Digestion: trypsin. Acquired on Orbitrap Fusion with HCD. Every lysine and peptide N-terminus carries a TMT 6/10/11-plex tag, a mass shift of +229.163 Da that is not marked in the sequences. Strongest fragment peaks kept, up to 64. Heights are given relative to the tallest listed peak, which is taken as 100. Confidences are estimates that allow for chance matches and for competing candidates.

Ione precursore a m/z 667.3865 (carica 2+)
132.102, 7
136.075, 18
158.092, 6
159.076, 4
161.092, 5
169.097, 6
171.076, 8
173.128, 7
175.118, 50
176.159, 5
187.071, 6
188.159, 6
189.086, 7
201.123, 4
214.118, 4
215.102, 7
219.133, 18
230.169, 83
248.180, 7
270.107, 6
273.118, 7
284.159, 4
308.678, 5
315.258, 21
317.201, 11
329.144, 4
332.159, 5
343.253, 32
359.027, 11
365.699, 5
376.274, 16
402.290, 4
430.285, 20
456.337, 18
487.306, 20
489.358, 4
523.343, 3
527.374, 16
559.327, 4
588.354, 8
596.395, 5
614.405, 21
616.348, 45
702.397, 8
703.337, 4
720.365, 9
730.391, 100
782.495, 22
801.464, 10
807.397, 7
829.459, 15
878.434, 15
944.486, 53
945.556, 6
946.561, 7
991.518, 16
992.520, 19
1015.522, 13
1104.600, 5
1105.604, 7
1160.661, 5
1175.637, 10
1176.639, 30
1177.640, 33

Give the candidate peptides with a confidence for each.
LLASPAYVDR
Posterior probability: 99%
Other possibilities: none close

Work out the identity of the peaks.
136.075: imm. Y
158.092: y1-NH3
175.118: y1
230.169: cleaved tag
273.118: y2-NH3
315.258: a1
332.159: internal-PAY
343.253: b1
456.337: b2
527.374: b3
596.395: b4-H2O
614.405: b4
703.337: y6-NH3
720.365: y6
782.495: b6
807.397: y7
878.434: y8
945.556: b7
946.561: b7 isotope
991.518: y9
992.520: y9 isotope

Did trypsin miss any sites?
The peptide contains none.

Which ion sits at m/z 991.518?
For m/z 991.518, the assignment is y9: the last 9 residues (LASPAYVDR), charge 1+.

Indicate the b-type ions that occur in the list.
b1, b2, b3, b4, b6 and b7.

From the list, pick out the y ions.
y1, y6, y7, y8 and y9.